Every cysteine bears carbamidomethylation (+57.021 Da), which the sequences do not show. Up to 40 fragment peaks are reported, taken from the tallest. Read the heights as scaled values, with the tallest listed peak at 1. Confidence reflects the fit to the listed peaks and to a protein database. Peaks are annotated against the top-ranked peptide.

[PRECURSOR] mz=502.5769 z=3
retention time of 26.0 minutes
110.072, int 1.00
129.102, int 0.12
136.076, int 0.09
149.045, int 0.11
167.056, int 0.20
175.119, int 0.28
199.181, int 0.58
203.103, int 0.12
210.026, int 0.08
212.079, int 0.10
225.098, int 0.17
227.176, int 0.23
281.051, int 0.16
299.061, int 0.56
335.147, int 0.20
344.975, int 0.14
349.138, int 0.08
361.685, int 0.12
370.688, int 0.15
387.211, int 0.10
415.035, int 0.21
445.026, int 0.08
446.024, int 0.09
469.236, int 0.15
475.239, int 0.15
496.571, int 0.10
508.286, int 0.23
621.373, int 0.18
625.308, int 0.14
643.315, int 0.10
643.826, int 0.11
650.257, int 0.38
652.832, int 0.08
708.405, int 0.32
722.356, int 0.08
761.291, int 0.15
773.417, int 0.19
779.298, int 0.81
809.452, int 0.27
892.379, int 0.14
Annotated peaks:
175.119 → y1 +R
508.286 → y4 +GYI
621.373 → y5 +I
708.405 → y6 +S
809.452 → y7 +T
225.098 → b2 +HS
349.138 → b6^2
496.571 → precursor-H2O^3
110.072 → imm H
136.076 → imm Y
Hits:
1. HSM(+15.99)STHTSIGYIR 0.99
Calculated mass: 1504.7093 Da; Precursor error: -0.3 ppm; Neutral mass: 1504.709 Da

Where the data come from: Species listed for the study: Mus musculus and Rattus norvegicus. Proteins were subjected to digestion with trypsin.